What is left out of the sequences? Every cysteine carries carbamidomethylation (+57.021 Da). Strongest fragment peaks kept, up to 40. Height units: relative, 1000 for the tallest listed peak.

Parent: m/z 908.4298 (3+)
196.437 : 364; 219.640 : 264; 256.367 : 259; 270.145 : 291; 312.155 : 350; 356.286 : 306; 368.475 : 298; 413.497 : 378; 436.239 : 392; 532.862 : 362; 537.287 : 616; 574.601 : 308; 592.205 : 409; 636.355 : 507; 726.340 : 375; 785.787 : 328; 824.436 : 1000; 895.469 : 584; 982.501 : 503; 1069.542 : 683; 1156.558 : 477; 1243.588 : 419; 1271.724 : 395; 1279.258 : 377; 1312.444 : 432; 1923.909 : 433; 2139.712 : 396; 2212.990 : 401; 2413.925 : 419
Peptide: GEGGGSISSSSLSSSSLSSSSASTVTSTTK 90%
Error: +1.7 ppm
Explained intensity: 42%
Protein match: Keratin, type I cytoskeletal 13-like (LOC115575999, A0A671WEC4)
Residues: 405-434
Taxon: Sparus aurata
Peak labels:
y4: 436.239
y5: 537.287
y6: 636.355
y8: 824.436
y9: 895.469
y10: 982.501
y11: 1069.542
y12: 1156.558
y13: 1243.588

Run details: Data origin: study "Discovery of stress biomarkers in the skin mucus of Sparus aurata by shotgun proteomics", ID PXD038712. This sample is of Sparus aurata origin. The sample: material: skin mucus; treatment: hypoxia. The proteins underwent trypsin digestion. Tandem mass spectra were obtained on Q Exactive.